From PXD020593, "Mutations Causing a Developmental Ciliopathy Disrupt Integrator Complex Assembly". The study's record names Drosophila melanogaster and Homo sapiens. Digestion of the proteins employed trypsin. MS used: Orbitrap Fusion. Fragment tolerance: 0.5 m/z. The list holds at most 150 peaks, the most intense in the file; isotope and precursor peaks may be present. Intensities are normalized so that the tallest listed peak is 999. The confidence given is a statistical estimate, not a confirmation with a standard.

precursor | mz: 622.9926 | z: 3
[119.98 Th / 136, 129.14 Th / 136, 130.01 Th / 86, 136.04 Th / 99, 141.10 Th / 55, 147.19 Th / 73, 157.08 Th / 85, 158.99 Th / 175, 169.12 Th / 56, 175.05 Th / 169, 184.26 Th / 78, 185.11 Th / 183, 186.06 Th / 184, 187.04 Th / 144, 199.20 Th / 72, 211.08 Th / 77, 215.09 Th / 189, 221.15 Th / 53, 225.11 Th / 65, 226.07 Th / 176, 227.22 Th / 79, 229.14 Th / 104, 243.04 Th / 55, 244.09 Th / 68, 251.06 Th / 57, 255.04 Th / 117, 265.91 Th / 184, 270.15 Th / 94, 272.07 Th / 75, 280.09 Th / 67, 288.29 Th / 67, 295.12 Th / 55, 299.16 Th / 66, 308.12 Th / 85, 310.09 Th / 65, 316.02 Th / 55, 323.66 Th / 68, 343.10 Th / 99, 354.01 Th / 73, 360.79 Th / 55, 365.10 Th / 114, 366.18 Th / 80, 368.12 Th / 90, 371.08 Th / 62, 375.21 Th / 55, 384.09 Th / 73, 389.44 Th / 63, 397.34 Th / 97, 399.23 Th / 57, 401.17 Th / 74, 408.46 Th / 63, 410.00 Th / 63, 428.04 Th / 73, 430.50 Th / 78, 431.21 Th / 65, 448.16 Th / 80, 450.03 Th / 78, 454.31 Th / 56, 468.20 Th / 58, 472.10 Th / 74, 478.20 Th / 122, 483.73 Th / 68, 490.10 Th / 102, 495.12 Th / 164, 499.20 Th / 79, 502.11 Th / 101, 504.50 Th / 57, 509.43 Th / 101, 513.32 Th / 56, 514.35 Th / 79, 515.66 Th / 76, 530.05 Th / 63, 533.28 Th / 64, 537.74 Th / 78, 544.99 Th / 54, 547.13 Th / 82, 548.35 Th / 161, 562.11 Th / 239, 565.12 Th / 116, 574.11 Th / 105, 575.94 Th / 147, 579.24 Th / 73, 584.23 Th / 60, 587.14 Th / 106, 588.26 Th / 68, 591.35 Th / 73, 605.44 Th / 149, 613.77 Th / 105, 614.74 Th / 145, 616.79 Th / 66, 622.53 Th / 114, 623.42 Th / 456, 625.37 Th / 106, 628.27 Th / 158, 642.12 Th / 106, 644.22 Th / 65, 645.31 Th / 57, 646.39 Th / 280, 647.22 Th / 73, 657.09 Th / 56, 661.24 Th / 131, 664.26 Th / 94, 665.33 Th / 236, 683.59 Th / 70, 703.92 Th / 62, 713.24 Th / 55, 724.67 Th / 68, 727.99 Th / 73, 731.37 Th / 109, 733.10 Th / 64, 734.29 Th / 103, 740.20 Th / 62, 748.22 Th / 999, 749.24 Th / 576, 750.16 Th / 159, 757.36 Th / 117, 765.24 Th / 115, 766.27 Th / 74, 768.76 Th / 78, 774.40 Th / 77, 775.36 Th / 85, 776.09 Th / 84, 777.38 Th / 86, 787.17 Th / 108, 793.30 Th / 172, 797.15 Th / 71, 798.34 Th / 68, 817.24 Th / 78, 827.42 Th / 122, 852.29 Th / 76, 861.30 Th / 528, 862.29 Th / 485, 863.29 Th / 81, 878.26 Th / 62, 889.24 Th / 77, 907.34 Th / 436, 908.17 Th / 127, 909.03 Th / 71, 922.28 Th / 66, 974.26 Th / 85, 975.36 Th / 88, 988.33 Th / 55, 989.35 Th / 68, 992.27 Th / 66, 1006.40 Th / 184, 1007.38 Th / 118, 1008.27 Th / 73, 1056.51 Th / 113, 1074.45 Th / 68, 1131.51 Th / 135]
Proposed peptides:
1. HQVLSVENVIWNC(+57.02)LR (0.99)
Modifications: carbamidomethylation on C13
Formula: C82H131N25O23S
Monoisotopic mass: 1865.9570 Da
Intensity explained: 27%
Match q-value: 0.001
Precursor neutral mass: 1865.956 Da
Order not fixed by the main ion series: H1-Q2, C13-L14
Peak assignments:
m/z 158.99: Imm-W
m/z 175.05: y1
m/z 265.91: b2
m/z 365.10: b3
m/z 397.34: b7²⁺
m/z 448.16: y3
m/z 478.20: b4
m/z 537.74: y8²⁺
m/z 562.11: y4
m/z 565.12: b5
m/z 664.26: b6
m/z 748.22: y5
m/z 749.24: y5 isotope
m/z 793.30: b7
m/z 861.30: y6
m/z 907.34: b8
m/z 908.17: b8 isotope
m/z 1006.40: b9
m/z 1007.38: b9 isotope
m/z 1074.45: y8